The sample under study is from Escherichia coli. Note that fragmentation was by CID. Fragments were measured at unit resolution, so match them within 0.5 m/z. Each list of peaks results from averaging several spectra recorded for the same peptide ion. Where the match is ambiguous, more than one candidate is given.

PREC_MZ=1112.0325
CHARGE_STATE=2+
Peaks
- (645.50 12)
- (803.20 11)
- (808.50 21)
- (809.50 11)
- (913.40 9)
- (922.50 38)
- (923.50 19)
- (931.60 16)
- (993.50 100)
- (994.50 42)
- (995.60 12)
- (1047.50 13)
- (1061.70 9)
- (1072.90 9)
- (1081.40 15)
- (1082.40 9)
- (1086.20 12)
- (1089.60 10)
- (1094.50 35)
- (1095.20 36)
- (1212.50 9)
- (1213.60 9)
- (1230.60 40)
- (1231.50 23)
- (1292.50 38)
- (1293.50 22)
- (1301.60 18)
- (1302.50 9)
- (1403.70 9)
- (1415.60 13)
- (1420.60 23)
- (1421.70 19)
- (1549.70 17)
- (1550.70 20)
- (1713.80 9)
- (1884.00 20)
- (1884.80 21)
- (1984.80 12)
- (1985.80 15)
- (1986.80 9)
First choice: THTGNYEQWIANYQQTLR (very strong, 99%)
Explained intensity: 78%
Cleavages seen: 10 of 17
Protein match: Mannonate dehydratase (uxuA, P24215)
Residues: 73-90
Species: Escherichia coli
Annotated peaks:
m/z 645.50: y5
m/z 808.50: y6
m/z 922.50: y7
m/z 993.50: y8
m/z 1292.50: y10
m/z 1420.60: y11
m/z 1549.70: y12
m/z 1884.00: y15
m/z 1984.80: y16
m/z 1061.70: y17++
m/z 803.20: b7
m/z 931.60: b8
m/z 1230.60: b10
m/z 1301.60: b11
m/z 1415.60: b12
m/z 1403.70: y11-NH3
m/z 913.40: b8-H2O
m/z 1212.50: b10-H2O
m/z 1550.70: a13
m/z 809.50: y6 iso1
m/z 923.50: y7 iso1
m/z 994.50: y8 iso1
m/z 1231.50: b10 iso1
m/z 1293.50: y10 iso1
m/z 1302.50: b11 iso1
m/z 1421.70: y11 iso1
m/z 1884.80: y15 iso1
m/z 1985.80: y16 iso1